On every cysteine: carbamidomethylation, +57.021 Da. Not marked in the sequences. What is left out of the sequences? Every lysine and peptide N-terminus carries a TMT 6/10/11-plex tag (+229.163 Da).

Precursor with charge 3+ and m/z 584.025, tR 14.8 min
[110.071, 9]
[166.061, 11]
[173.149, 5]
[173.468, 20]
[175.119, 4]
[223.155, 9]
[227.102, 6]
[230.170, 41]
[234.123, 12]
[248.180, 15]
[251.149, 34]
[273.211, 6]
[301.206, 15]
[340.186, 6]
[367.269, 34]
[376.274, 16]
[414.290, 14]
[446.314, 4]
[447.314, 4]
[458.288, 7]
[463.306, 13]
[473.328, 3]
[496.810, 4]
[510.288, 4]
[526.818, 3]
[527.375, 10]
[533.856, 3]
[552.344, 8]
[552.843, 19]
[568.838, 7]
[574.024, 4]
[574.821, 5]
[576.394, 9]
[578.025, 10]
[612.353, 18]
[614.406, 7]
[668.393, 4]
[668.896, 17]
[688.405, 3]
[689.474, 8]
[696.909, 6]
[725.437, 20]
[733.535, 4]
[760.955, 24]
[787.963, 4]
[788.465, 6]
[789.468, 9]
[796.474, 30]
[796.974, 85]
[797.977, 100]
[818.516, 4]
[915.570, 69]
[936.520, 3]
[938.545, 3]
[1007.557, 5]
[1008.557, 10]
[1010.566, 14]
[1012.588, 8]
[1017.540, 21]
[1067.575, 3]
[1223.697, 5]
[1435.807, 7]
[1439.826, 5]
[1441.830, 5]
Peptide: ALLSGSSGDKK, high
Modifications: only the fixed ones; Elemental formula: C68[13C]12H139N16[15N]3O23; Monoisotopic mass: 1749.0605 Da; Matched intensity: 28%; Bonds covered: 7 of 10; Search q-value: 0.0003; Protein match: Small conjugating protein ligase-like protein (CTHT_0057760, G0SCM5); Residues: 731-741; Taxon: Chaetomium thermophilum; Order not fixed by the main ion series: G5-S6, S7-D9
Identified fragments: 230.170 [whole tag]; 367.269 [y2^2+]; 1017.540 [b9]; 725.437 [y10^2+]; 612.353 [y8^2+]; 668.896 [y9^2+]; 376.274 [y1]; 301.206 [b1]; 414.290 [b2]; 578.025 [p-18^3+]; 527.375 [b3]; 568.838 [y7^2+]; 614.406 [b4]; 273.211 [a1]; 1223.697 [y8]; 496.810 [y5^2+]; 733.535 [y2]

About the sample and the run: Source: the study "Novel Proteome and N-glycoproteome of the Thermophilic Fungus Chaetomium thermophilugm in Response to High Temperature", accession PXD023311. organism=Thermochaetoides thermophila. The sample: strain: CGMCC 3.17990; material: mycelium; medium: CCM medium; time: 3 days growth; temperature: 30, 50 and 55 °C mixed in one TMT set; fraction: 1. Protein cleavage by trypsin. Instrument: Q Exactive Plus; fragmentation: HCD.